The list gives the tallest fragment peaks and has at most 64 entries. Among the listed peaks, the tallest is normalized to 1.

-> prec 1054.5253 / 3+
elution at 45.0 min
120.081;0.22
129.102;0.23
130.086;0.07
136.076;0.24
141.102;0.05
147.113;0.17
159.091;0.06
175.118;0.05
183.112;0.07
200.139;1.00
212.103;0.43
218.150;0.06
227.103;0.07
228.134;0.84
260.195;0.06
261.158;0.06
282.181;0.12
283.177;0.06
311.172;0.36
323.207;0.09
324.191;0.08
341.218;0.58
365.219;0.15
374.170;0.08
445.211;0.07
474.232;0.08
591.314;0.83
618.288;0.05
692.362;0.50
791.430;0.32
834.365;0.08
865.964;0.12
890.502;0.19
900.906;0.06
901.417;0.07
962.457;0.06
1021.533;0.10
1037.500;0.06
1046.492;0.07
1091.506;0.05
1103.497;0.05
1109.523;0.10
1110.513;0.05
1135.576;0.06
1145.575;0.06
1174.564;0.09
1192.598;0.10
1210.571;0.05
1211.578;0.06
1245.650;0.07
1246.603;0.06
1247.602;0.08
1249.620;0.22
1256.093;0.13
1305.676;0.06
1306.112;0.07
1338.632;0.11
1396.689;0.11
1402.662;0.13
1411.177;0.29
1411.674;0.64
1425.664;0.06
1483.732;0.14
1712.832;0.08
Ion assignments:
mz,ion
147.113,y1
218.150,y2
365.219,y3
183.112,y3^2
591.314,y5
692.362,y6
791.430,y7
890.502,y8
1021.533,y9
1135.576,y10
1192.598,y11
1249.620,y12
1396.689,y13
1483.732,y14
1712.832,y16
1256.093,y23^2
1411.177,y26^2
228.134,b2
341.218,b3
1174.564,b11
129.102,y1-18
130.086,y1-17
1402.662,y26-17^2
323.207,b3-18
324.191,b3-17
200.139,a2
212.103,internal PN
227.103,internal PE
311.172,internal PNV
374.170,internal PEF
445.211,internal PEFA
474.232,internal PNVY
618.288,internal PNVYGS
120.081,F immonium
136.076,Y immonium
1411.674,y26^2 M+1
Call: NLLPNVYGSTDKFTQSFGGNMVVTPEFAK - firm, 99%
PTMs: none | Formula: C143H217N35O44S | Calculated mass: 3160.5539 Da | Share of listed intensity explained: 82% | Order not fixed by the main ion series: N1-L2, P4-V6, Y7-D11, K12-F13, T14-Q15, P25-E26

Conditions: The enzyme used for digestion was trypsin. The mass spectrometer used was Q Exactive HF, with HCD as the fragmentation method.